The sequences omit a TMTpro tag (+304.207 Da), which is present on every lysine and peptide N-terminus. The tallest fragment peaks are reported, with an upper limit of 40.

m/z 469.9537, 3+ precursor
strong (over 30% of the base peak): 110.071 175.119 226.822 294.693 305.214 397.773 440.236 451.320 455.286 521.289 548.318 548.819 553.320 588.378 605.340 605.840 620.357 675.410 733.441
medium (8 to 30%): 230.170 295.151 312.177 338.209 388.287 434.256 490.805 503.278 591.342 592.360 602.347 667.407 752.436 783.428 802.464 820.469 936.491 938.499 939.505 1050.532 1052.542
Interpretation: ESVLSHK
Assignment confidence: 0.99
Molecular formula: C50[13C]14H108N12[15N]4O18
Precursor error: +1.0 ppm
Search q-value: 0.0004
Measured neutral mass: 1406.839 Da
Order taken from the database: none
Peak identities:
451.320,y1
588.378,y2
294.693,y2^2
675.410,y3
338.209,y3^2
434.256,b1
521.289,b2
620.357,b3
733.441,b4
820.469,b5
503.278,b2-H2O
602.347,b3-H2O
802.464,b5-H2O
592.360,a3
110.071,imm H
305.214,intact tag

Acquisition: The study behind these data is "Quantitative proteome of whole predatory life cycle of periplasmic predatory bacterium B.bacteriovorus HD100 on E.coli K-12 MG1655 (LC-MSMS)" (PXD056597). The biological material was derived from Bdellovibrio bacteriovorus HD100. The sample: strain: HD100 and K-12 MG1655; material: cell pellet; genotype: wild type; medium: Ca/HEPES buffer. The protease used was trypsin. The spectra were recorded on Orbitrap Fusion Lumos.